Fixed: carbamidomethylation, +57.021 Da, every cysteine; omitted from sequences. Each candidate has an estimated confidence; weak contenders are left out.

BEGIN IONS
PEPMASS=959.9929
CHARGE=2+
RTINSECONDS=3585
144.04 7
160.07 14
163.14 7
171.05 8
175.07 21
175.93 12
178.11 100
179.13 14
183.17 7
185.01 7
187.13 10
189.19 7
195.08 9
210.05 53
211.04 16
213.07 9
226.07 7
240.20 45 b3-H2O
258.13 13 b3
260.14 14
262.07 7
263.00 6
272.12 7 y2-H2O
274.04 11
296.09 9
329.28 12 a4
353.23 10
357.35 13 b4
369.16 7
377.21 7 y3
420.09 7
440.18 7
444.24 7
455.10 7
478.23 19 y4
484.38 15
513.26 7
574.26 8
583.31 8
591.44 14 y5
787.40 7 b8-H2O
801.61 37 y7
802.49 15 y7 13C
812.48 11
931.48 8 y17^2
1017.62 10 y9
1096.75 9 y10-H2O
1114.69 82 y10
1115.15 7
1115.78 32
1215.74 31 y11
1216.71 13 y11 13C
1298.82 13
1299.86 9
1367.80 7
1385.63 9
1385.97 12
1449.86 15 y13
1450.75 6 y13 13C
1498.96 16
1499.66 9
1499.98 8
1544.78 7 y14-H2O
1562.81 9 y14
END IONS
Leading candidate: GTVVLSM[Oxidation]TPSEPIITSDR, 99%
Modified residues: oxidation on M7
Molecular formula: C81H139N21O30S
Theoretical neutral mass: 1917.9717 Da
Error: -0.3 ppm
Share of listed intensity explained: 40%
Bond coverage: 11 of 17
Precursor neutral mass: 1917.971 Da

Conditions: Cleavage enzyme: trypsin. The fragmentation method was HCD. Fragment m/z values are accurate only to about 0.5.